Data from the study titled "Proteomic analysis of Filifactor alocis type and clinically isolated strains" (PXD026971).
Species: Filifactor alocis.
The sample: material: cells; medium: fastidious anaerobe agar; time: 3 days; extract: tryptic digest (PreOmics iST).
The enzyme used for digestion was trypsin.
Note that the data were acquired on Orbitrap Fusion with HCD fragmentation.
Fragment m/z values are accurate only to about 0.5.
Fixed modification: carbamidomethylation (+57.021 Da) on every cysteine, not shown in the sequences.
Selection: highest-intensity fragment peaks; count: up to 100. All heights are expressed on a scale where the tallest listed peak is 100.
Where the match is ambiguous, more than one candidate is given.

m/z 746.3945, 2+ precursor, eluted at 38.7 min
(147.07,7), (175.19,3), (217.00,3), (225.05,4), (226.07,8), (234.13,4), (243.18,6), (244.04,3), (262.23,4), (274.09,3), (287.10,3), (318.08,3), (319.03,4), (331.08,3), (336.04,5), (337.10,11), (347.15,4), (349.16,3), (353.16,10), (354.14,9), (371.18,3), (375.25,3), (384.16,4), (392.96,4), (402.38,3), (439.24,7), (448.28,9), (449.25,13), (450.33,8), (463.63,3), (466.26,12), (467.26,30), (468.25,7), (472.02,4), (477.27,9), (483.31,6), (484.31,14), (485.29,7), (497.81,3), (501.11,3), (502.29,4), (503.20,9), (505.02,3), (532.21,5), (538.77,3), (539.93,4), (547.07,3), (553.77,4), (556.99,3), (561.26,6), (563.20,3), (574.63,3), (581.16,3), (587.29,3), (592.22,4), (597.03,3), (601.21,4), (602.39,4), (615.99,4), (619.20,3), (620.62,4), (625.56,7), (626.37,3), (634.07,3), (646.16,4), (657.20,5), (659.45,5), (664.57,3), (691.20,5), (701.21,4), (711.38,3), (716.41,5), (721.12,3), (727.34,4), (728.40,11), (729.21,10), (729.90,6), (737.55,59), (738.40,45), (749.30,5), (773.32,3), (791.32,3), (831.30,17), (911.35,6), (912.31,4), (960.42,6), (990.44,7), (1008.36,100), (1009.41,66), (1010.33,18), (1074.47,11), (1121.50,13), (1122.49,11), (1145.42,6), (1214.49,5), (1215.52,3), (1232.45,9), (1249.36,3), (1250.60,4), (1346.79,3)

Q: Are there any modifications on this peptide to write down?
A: No, none.

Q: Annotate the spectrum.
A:
1008.36,y10
1009.41,y10 13C
737.55,prec-H2O++
467.26,b4-NH3
484.31,b4
1121.50,y11
466.26,b4-H2O
337.10,y7-H2O++
1122.49,y11 13C
1074.47,a10
353.16,b3-H2O
477.27,y5
226.07,b2-NH3
147.07,y1
468.25,b4-NH3 13C
990.44,y10-H2O
243.18,b2
911.35,y9
716.41,a6
225.05,b2-H2O
912.31,y9 13C
319.03,y3
727.34,b6-NH3
592.22,y6
371.18,b3
563.20,b5-H2O
581.16,b5

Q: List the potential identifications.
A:
1. QNKLPYGVDSATAK (prob. 0.99)